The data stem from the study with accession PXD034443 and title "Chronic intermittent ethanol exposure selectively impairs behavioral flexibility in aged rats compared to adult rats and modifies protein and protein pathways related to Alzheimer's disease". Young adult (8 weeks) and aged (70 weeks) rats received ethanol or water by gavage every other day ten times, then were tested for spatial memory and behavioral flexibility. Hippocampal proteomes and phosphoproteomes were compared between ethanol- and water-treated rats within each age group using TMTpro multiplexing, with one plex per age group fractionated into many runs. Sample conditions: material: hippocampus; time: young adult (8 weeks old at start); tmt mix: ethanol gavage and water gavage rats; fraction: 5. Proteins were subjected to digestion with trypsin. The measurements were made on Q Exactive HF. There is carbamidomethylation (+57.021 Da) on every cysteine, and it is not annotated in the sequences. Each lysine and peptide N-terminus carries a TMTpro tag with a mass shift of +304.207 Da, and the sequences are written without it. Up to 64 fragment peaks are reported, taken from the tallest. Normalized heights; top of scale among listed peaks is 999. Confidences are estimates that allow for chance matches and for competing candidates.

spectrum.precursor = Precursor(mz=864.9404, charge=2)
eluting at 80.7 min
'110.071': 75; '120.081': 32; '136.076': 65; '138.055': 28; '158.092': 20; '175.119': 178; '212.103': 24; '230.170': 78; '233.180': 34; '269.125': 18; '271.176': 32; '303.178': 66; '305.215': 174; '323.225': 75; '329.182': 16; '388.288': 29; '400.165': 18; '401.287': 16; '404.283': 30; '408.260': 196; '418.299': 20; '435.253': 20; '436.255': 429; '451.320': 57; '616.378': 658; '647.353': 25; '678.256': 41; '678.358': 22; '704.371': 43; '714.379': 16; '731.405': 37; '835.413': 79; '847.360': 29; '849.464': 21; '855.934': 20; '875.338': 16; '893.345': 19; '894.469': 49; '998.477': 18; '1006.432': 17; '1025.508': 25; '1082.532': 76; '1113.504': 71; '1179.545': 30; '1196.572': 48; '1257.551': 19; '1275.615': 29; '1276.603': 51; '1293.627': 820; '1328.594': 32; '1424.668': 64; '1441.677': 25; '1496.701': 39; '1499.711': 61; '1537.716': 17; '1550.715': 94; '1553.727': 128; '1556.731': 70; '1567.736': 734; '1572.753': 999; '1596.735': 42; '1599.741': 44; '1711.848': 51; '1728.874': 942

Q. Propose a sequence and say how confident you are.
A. MPNGMYDGSALIR
Certainty: 99%

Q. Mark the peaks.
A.
imm(Y): 136.08
y1-NH3: 158.09
y1: 175.12
internal PN: 212.10
internal PNG: 269.13
y2-NH3: 271.18
tag ion: 305.22
internal GSAL: 329.18
internal PNGM: 400.17
y3: 401.29
a1: 408.26
b1: 436.26
y6: 616.38
b3: 647.35
internal PNGMYD: 678.26
b4: 704.37
y7-NH3: 714.38
y7: 731.41
b5: 835.41
prec-H2O++: 855.93
y8: 894.47
b6: 998.48
y9: 1025.51
y10: 1082.53
b7: 1113.50
y11-NH3: 1179.55
y11: 1196.57
b9: 1257.55
y12-H2O: 1275.62
y12-NH3: 1276.60
y12: 1293.63
b10: 1328.59
b11: 1441.68
prec: 1728.87

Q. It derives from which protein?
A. Chromodomain-helicase-DNA-binding protein 4 (Chd4, E9PU01), residues 1035 to 1047.

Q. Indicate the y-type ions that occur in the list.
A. y1, y3, y6, y7, y8, y9, y10, y11 and y12.